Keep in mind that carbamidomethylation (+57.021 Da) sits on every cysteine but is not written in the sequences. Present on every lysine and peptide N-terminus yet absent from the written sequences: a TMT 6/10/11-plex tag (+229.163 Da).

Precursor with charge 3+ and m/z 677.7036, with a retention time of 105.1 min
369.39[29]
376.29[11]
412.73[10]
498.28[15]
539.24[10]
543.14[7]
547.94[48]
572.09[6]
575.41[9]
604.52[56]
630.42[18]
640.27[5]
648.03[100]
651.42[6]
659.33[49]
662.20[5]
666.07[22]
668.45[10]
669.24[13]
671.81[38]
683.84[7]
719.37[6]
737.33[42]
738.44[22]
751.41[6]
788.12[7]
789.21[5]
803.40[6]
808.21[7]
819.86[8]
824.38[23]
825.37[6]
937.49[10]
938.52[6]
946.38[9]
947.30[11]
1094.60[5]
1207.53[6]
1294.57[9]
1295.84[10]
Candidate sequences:
- SQSWYNVLSPTYK - 0.99
Modifications: only the fixed ones
Elemental formula: C89[13C]8H145N19[15N]2O26
Calculated mass: 2030.0879 Da
Explained intensity: 69%
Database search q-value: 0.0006
From protein: Protein Aster-B (Gramd1b, Q80TI0)
Residues: 80-92
Species: Mus musculus
Observed mass: 2030.089 Da
Order taken from the database: S1-N6
Fragment annotation: y4(2+) = 369.39, y1 = 376.29, y5(2+) = 412.73, b6(2+) = 498.28, y2 = 539.24, b7(2+) = 547.94, b8(2+) = 604.52, y3 = 640.27, b9(2+) = 648.03, parent-H2O(3+) = 671.81, y4-H2O = 719.37, y4 = 737.33, y4 isotope = 738.44, b12-H2O(2+) or b12-NH3(2+) = 819.86, y5 = 824.38, y5 isotope = 825.37, y6 = 937.49, y6 isotope = 938.52, b7 = 1094.60, b8 = 1207.53, b9 = 1294.57

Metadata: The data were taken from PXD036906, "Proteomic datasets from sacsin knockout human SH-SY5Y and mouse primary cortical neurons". The specimen is from Mus musculus. Enzyme: trypsin. How were the ions fragmented? By CID. Expect fragment mass errors of up to 0.5 m/z.